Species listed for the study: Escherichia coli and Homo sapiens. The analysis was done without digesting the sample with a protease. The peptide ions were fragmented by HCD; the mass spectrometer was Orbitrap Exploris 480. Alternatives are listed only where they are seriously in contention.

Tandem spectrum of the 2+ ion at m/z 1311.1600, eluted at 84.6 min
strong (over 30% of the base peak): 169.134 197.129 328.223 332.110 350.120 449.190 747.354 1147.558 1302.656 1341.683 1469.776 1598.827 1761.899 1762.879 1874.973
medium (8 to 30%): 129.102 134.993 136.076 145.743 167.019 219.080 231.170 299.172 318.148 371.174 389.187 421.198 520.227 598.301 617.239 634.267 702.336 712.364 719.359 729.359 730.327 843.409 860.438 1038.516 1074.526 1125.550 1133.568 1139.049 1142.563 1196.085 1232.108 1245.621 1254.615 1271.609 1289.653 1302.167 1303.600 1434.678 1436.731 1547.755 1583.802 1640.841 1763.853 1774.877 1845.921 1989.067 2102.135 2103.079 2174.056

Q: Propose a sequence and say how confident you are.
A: {"MSMVANLLYEKRFGPYYTEPVI": "99%"}

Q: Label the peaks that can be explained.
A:
  136.08 Imm-Y
  169.13 internal-PV-CO
  197.13 internal-PV
  219.08 b2
  231.17 y2
  299.17 internal-ANL
  318.15 internal-SMV
  328.22 y3
  332.11 b3-H2O
  350.12 b3
  389.19 internal-SMVA
  421.20 a4
  449.19 b4
  520.23 b5
  617.24 b6-NH3
  634.27 b6
  719.36 a7
  730.33 b7-NH3
  747.35 b7
  843.41 b8-NH3
  860.44 b8
  1038.52 y9
  1074.53 b18-NH3^2+
  1139.05 b19-NH3^2+
  1147.56 b19^2+
  1196.09 b20^2+
  1245.62 b21^2+
  1302.17 prec-H2O^2+
  1302.66 prec-NH3^2+
  1341.68 y11
  1436.73 b12
  1469.78 y12
  1583.80 b13
  1598.83 y13
  1640.84 b14
  1761.90 y14
  1874.97 y15

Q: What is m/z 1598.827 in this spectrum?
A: That peak, m/z 1598.827, is y13: the last 13 residues (EKRFGPYYTEPVI), charge 1+.

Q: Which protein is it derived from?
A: Proteasome subunit beta type-3 (PSMB3, P49720, Homo sapiens), residues 88 to 109.